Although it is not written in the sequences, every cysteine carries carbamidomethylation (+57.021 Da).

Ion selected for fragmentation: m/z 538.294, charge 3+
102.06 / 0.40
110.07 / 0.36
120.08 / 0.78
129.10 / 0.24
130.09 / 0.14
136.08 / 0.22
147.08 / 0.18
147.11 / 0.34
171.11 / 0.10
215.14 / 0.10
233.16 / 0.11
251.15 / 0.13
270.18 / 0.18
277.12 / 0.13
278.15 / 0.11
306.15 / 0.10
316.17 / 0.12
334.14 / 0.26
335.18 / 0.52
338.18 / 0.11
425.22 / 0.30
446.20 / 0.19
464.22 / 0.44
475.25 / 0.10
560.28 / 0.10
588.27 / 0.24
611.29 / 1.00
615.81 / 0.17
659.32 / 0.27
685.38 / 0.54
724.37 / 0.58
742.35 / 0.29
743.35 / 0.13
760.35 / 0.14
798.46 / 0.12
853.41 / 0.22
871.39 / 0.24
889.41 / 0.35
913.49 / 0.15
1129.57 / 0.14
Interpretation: LGVITSEDLPLHYR, 99%
Monoisotopic mass: 1611.8621 Da
Intensity explained: 25%
Precursor neutral mass: 1611.860 Da
Explained peaks: E immonium (102.06), H immonium (110.07), Y immonium (136.08), b2 (171.11), b3 (270.18), y2 (338.18), y3 (475.25), y10++ (615.81), y5 (685.38), y6 (798.46), y7 (913.49), y9 (1129.57)

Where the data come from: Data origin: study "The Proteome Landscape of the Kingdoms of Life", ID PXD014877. The sample: organism: Gallus gallus; fraction: high-pH fraction 7. Proteolytic enzyme: trypsin. Fragmentation: HCD; instrument: Q Exactive.